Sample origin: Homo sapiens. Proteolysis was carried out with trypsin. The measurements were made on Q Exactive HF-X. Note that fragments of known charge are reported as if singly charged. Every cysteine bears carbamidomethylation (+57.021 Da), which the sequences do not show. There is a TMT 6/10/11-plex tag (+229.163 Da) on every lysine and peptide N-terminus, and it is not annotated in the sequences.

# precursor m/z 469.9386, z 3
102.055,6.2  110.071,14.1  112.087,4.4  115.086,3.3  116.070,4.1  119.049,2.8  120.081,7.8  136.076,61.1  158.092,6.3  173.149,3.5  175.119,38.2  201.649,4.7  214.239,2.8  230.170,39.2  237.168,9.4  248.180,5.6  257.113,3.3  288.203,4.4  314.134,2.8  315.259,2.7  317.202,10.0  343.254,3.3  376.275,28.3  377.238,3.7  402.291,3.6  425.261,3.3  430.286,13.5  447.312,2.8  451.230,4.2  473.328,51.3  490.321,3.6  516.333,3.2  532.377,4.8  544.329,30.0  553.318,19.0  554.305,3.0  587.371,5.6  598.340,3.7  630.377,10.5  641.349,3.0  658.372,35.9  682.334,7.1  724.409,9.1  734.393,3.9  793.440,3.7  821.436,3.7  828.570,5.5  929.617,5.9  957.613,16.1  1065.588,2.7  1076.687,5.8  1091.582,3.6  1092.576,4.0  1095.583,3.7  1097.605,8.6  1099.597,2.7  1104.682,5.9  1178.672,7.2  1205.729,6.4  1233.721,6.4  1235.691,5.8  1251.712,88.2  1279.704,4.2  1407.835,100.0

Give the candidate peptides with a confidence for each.
* SINNYNPK - near certain

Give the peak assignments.
376.28 = y1+; 473.33 = y2+; 237.17 = y2++; 587.37 = y3+; 317.20 = b1+; 430.29 = b2+; 544.33 = b3+; 658.37 = b4+; 821.44 = b5+; 641.35 = b4-NH3+; 402.29 = a2+; 516.33 = a3+; 630.38 = a4+; 793.44 = a5+; 136.08 = imm. Y; 230.17 = intact tag

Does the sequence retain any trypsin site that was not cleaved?
The peptide contains none.

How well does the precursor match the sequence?
The mass error is +1.1 ppm, as the calculated m/z is 469.9381.

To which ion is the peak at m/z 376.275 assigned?
m/z 376.275 is y1+: the last residue (K), charge 1+.

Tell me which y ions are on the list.
y1, y2 and y3.